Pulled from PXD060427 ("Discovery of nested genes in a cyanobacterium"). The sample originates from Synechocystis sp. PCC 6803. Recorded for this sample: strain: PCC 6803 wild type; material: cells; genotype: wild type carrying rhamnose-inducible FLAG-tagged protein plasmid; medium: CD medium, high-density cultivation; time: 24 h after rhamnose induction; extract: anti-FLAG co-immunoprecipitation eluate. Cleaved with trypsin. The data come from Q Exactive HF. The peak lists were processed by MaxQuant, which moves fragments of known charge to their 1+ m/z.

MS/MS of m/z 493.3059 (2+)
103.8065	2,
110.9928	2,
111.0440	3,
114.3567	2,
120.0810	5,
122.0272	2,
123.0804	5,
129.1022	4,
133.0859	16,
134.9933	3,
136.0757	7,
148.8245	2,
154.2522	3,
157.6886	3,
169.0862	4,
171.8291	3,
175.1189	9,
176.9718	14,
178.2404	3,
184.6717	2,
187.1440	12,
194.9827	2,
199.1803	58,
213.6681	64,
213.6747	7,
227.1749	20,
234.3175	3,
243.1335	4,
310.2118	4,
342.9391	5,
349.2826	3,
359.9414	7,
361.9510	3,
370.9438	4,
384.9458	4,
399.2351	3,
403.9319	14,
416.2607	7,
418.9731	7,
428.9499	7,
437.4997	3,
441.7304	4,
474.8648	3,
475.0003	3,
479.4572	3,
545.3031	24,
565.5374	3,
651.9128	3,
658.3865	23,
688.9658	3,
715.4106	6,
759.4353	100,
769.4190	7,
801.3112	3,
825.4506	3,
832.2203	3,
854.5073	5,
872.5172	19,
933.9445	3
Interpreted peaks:
- y1, 175.1189
- y3, 416.2607
- y4, 545.3031
- y5, 658.3865
- y6, 759.4353
- y7, 872.5172
- b2, 227.1749
- y3-17, 399.2351
- y7-18, 854.5073
- b3-18, 310.2118
- a2, 199.1803
- int LE, 243.1335
Rank 1: ILTLEQLR 0.99
Molecular formula: C44H80N12O13
Mass error: +0.5 ppm
Explained intensity: 50%
Bonds covered: 6 of 7
Protein: Twitching mobility protein (pilT, P74349)
Taxon: Synechocystis sp.
Measured neutral mass: 984.597 Da
Order taken from the database: Q6-L7